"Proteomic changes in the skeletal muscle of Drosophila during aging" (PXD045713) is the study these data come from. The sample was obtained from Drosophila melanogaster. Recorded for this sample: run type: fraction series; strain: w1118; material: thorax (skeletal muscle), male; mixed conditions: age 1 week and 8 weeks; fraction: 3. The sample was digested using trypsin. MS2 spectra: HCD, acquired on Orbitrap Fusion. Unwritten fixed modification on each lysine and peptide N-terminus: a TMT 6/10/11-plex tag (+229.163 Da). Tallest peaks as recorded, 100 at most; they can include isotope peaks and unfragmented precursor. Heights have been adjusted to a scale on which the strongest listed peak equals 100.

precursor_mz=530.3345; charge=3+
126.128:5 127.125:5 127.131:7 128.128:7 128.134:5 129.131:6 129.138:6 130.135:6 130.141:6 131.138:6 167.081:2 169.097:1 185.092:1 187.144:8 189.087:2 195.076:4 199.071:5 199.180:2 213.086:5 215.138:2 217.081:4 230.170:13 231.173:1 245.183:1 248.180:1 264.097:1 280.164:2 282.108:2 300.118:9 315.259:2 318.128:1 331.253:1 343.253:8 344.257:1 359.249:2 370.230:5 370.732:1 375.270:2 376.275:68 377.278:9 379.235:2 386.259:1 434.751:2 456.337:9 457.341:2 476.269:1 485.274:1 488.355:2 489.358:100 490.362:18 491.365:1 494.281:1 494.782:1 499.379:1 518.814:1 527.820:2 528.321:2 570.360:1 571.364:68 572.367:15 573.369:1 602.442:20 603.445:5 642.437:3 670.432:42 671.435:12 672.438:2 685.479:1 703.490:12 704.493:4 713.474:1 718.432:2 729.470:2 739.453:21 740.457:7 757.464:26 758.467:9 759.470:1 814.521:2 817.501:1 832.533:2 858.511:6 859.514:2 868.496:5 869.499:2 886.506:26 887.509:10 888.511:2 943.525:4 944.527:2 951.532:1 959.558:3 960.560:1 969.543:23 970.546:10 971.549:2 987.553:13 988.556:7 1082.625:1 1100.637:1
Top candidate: LLDVSETLLK, 99%
Modified residues: only the fixed ones
Molecular formula: C67[13C]8H131N13[15N]2O21
Monoisotopic mass: 1587.9853 Da
Precursor error: -2.3 ppm
Share of listed intensity explained: 92%
Backbone bonds with an ion: 9 of 9
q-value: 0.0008
Residues whose order the peaks leave open: none
Annotation:
* 489.358 = y2
* 376.275 = y1
* 571.364 = b3
* 670.432 = b4
* 886.506 = b6
* 757.464 = b5
* 969.543 = b7-H2O
* 739.453 = b5-H2O
* 602.442 = y3
* 490.362 = y2 M+1
* 572.367 = b3 M+1
* 987.553 = b7
* 230.170 = tag ion
* 703.490 = y4
* 671.435 = b4 M+1
* 887.509 = b6 M+1
* 970.546 = b7-H2O M+1
* 300.118 = internal SET-H2O
* 456.337 = b2
* 758.467 = b5 M+1
* 377.278 = y1 M+1
* 187.144 = internal TL-CO
* 343.253 = b1
* 127.131 = reporter ion
* 128.128 = reporter ion
* 740.457 = b5-H2O M+1
* 988.556 = b7 M+1
* 131.138 = reporter ion
* 129.138 = reporter ion
* 129.131 = reporter ion
* 858.511 = a6
* 130.135 = reporter ion
* 130.141 = reporter ion
* 128.134 = reporter ion
* 126.128 = reporter ion
* 199.071 = internal SE-H2O
* 603.445 = y3 M+1
* 127.125 = reporter ion
* 868.496 = b6-H2O
* 704.493 = y4 M+1
* 217.081 = internal SE
* 642.437 = a4
* 959.558 = a7
* 859.514 = a6 M+1
* 215.138 = internal TL
* 315.259 = a1
* 832.533 = y5
* 869.499 = b6-H2O M+1
* 189.087 = internal SE-CO
* 888.511 = b6 M+2
* 457.341 = b2 M+1
* 814.521 = y5-H2O
* 971.549 = b7-H2O M+2
* 359.249 = y1-NH3
* 672.438 = b4 M+2
* 729.470 = a5
* 318.128 = internal SET
* 491.365 = y2 M+2
* 1100.637 = b8
* 231.173 = tag ion M+1
* 573.369 = b3 M+2
* 960.560 = a7 M+1
* 245.183 = y2^2
* 344.257 = b1 M+1
* 685.479 = y4-H2O
* 1082.625 = b8-H2O
* 759.470 = b5 M+2